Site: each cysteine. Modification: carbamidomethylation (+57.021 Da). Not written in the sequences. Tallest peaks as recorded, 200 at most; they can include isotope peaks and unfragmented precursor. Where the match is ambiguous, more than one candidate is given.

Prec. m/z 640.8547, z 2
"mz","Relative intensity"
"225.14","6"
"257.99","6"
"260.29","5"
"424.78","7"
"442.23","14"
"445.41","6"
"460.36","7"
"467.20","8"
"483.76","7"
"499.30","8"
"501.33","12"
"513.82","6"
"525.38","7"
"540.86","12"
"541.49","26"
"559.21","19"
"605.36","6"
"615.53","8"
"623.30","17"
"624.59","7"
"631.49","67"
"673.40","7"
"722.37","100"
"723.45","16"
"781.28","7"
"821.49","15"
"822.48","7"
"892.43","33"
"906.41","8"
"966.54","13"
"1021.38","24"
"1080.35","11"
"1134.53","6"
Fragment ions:
- b3, 257.99
- y2, 260.29
- b5-H2O, 442.23
- y10 2+, 540.86
- b6, 559.21
- prec-H2O 2+, 631.49
- y6, 722.37
- y6 13C, 723.45
- y7, 821.49
- y7 13C, 822.48
- y8, 892.43
- b9, 906.41
- b10, 1021.38
- y10, 1080.35
- b11, 1134.53
Peptide: SLGMAVPHIDIK - 0.99
Calculated mass: 1279.6958 Da
Intensity explained: 68%
Protein match: Os04g0181100 protein (Os04g0181100, Q7XSC5)
Protein's organism: Oryza sativa
Observed mass: 1279.695 Da
Order not fixed by the main ion series: S1-L2, P7-I9

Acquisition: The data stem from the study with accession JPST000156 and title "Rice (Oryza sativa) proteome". Derived from Oryza sativa. Tryptic digests of cultured rice cell proteins, optionally fractionated by SCX or IEF; nanoLC-MS/MS on an LTQ Orbitrap hybrid ion trap-orbitrap. The proteins were cleaved with trypsin. For these measurements the instrument was LTQ Orbitrap. Fragment m/z values are accurate only to about 0.5.